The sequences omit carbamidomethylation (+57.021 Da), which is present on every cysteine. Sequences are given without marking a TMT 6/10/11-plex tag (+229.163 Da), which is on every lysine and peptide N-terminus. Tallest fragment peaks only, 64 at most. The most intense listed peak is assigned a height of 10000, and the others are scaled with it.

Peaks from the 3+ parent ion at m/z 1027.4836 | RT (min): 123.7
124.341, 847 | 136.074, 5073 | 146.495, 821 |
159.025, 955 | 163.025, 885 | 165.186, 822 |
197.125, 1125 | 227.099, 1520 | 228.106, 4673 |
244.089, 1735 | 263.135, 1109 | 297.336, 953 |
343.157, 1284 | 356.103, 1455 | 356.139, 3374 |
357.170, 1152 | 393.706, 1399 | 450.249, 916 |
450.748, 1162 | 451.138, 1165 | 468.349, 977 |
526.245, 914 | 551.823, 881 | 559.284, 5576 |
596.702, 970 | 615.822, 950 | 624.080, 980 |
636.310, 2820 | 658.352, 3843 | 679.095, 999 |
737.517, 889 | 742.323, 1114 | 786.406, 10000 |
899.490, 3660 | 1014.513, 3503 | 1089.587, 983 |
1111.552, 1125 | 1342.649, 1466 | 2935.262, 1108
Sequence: DVDVQIDQEAYLPEEIAGGVEIYNGD (prob. 0.60); else other (prob. 0.40)
Measured neutral mass: 3079.429 Da
Fragment ions:
| m/z | ion |
|---|---|
| 559.28 | b3 |
| 658.35 | b4 |
| 786.41 | b5 |
| 899.49 | b6 |
| 1014.51 | b7 |
| 1342.65 | b10 |
| 451.14 | y4-NH3 |
| 227.10 | internal PE |
| 244.09 | internal DQ |
| 343.16 | internal DVQ |
| 356.14 | internal PEE |
| 357.17 | internal QID |
| 136.07 | immonium Y |

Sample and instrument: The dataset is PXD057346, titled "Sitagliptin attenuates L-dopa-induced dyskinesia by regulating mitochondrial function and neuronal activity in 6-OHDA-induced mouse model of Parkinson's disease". Species sampled: Mus musculus. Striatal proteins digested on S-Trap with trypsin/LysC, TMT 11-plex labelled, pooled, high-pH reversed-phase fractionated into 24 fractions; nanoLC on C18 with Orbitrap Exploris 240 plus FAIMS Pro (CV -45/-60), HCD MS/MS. Experimental condition: run type: fraction series; material: striatum; mixed conditions: vehicle + L-dopa and sitagliptin + L-dopa; fraction: fraction 07. Digested with trypsin. Instrument: Orbitrap Exploris 240 (fragmentation by HCD).